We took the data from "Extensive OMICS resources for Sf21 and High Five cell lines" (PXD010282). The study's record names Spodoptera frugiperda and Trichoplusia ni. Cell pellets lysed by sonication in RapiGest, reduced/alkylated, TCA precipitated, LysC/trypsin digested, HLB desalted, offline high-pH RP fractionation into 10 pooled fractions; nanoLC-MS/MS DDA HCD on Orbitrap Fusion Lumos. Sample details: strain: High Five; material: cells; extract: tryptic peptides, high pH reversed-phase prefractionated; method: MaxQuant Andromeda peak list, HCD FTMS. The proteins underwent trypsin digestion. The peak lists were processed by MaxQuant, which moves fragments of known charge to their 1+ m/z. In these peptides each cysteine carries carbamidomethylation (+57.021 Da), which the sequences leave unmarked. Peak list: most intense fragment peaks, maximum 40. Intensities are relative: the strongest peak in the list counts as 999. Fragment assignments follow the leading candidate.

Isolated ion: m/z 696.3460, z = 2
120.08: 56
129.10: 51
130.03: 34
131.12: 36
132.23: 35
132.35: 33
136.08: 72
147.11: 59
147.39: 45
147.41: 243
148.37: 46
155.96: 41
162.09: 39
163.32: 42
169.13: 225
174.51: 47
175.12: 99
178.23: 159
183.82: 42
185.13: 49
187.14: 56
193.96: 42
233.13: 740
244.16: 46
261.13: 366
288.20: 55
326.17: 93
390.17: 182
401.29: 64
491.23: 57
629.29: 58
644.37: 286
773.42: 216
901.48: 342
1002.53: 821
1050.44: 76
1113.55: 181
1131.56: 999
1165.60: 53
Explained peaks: 175.12 = y1 +R; 288.20 = y2 +L; 401.29 = y3 +I; 644.37 = y6 +GAD; 773.42 = y7 +E; 901.48 = y8 +Q; 1002.53 = y9 +T; 1131.56 = y10 +E; 261.13 = b2 +M[+15.9949]I; 390.17 = b3 +E; 1113.55 = y10-H2O; 326.17 = b3-CH4SO; 233.13 = a2
Putative IDs: {"M[+15.9949]IETQEGADILR": 0.99}
Elemental formula: C57H98N16O22S
Bond coverage: 8 of 11
Residues the ladder does not order: M1-I2, G7-D9